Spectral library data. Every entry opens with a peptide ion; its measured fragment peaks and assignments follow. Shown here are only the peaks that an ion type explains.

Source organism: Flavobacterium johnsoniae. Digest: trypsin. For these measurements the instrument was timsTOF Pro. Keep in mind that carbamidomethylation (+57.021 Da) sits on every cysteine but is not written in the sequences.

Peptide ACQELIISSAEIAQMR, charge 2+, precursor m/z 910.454
258.108(11) <internal QE>
360.131(5) <b3>
371.193(6) <internal QEL>
434.215(5) <y3>
472.147(6) <b4-NH3>
489.181(24) <b4>
505.250(35) <y4>
574.266(25) <a5>
602.264(95) <b5>
618.343(12) <y5>
687.353(18) <a6>
698.317(15) <b6-NH3>
715.346(100) <b6>
747.385(29) <y6>
818.421(19) <y7>
828.434(31) <b7>
901.437(7) <precursor-H2O(2+)>
905.450(24) <y8>
915.454(20) <b8>
992.487(92) <y9>
1105.561(93) <y10>
1588.818(16) <y14>
Estimated probability: 0.99